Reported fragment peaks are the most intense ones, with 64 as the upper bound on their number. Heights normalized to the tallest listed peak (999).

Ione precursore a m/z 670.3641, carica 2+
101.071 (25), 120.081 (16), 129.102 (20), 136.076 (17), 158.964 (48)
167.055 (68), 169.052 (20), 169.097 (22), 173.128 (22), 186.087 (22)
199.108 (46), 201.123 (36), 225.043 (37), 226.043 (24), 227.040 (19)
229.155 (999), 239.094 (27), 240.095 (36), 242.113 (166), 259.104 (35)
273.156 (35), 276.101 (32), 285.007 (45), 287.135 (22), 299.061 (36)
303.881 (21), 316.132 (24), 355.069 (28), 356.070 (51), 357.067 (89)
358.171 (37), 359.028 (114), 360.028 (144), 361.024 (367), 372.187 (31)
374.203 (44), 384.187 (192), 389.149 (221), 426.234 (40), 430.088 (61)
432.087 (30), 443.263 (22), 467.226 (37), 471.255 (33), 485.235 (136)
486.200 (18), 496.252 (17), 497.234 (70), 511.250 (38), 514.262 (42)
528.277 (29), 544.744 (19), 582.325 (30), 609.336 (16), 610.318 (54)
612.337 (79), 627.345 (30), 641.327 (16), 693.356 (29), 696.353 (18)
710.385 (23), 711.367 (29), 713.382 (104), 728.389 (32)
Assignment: ISGNVGVTPTGQPL
Conf.: confident, 99%
Close rivals: none
Precursor error: -0.5 ppm | Intensity explained: 44% | Backbone bonds with an ion: 7 of 13 | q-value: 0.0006 | From protein: PEFG-CTERM sorting domain-containing protein (NVIE_013530, A0A060HPV9) | Organism: Nitrososphaera viennensis | Specificity: one end was not made by the enzyme | Order taken from the database: I1-S2, G3-N4, P9-Q12, P13-L14
Annotated peaks: 229.155: y2; 612.337: y6; 713.382: y7; 201.123: b2; 372.187: b4; 471.255: b5; 528.277: b6; 627.345: b7; 728.389: b8; 696.353: y7-NH3; 511.250: b6-NH3; 609.336: b7-H2O; 610.318: b7-NH3; 710.385: b8-H2O; 711.367: b8-NH3; 173.128: a2; 443.263: a5; 259.104: int SGN; 287.135: int TGQ; 358.171: int SGNV; 384.187: int PTGQ; 101.071: immonium Q

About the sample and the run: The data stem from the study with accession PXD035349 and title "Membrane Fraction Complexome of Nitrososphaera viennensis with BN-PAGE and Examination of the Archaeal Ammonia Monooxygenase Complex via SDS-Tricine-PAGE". Origin (species): Nitrososphaera viennensis EN76. Membrane fractions were isolated by ultracentrifugation, solubilised with DDM and separated by 3-12% BN-PAGE or 15% SDS-Tricine-PAGE. Gel bands were reduced, alkylated and digested with trypsin, chymotrypsin or GluC, then desalted on C18 StageTips. Analysis by nanoLC-MS/MS on a Q Exactive HF-X with HCD. Proteins were subjected to digestion with trypsin. Processing: isotope clusters collapsed and converted to charge 1; other peaks left as measured.